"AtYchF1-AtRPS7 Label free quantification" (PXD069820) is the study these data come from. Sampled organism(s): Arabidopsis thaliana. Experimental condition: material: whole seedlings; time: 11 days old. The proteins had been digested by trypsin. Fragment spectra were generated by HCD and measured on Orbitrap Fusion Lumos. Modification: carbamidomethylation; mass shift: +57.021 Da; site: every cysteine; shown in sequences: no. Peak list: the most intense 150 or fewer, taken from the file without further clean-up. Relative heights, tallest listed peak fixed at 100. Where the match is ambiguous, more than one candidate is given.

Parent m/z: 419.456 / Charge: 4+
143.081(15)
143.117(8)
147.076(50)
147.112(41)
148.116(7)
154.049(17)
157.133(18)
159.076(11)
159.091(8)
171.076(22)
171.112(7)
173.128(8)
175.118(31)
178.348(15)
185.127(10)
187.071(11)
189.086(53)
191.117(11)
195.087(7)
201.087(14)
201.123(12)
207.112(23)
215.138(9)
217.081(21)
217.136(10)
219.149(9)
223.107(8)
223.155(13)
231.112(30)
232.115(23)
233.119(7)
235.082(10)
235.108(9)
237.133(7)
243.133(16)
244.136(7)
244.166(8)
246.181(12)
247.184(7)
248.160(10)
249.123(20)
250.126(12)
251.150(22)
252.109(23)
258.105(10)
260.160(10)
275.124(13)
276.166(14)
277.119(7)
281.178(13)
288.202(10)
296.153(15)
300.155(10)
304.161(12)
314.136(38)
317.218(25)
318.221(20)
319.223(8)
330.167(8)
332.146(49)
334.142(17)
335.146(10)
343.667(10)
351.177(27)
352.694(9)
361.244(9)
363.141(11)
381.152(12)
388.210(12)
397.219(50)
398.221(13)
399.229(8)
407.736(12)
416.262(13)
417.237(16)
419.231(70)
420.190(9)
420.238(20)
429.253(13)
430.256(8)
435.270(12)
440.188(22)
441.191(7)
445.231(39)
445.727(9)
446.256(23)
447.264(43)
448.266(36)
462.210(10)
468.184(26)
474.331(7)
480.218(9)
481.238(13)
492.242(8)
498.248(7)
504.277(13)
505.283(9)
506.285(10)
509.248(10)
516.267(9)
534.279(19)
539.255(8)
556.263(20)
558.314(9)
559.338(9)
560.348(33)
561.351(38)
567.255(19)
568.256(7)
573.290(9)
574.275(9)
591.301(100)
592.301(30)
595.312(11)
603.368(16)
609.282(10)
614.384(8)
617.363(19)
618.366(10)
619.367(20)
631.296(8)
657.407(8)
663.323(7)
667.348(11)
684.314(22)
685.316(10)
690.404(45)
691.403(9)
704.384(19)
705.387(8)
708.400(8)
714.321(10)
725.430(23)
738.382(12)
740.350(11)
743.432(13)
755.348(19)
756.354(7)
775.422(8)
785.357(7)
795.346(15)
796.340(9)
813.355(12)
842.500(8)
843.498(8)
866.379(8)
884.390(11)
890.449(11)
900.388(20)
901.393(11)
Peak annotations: y1 at 147.076, a2 at 189.086, b2 at 217.081, y2-NH3 at 243.133, y2 at 260.160, b5-H2O++ at 275.124, y5++ at 296.153, int(DAI) at 300.155, int(GHH) at 332.146, int(FAD) at 334.142, int(NHV) at 351.177, y6++ at 352.694, int(ENH-H2O) at 363.141, int(ENH) at 381.152, y7++ at 388.210, y3 at 397.219, y3 M+1 at 398.221, a4 at 440.188, a4 M+1 at 441.191, int(IGHH) at 445.231, y8++ at 445.727, b4 at 468.184, int(ENHV) at 480.218, int(NHVF) at 498.248, y4-H2O at 516.267, y4 at 534.279, a5 at 539.255, b5 at 567.255, b5 M+1 at 568.256, y5-NH3 at 574.275, y5 at 591.301, y5 M+1 at 592.301, y11-H2O++ at 595.312, y6 at 704.384, y6 M+1 at 705.387, b6 at 714.321, y7 at 775.422, b7 at 785.357, y8 at 890.449, b8 at 900.388, b8 M+1 at 901.393
Suggested sequence: SENHVFADAIGHHIQ
Assignment confidence: 99%
PTMs: none | Formula: C73H107N23O23 | Monoisotopic mass: 1673.7910 Da | Share of listed intensity explained: 34% | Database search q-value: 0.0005 | From protein: AT4G23670 protein (At4g23670, Q9SUR0) | Position in protein: 26-40 | Organism: Arabidopsis thaliana | Precursor neutral mass: 1673.795 Da | Specificity: one end was not made by the enzyme | Order not shown by the fragments: S1-E2, N3-H4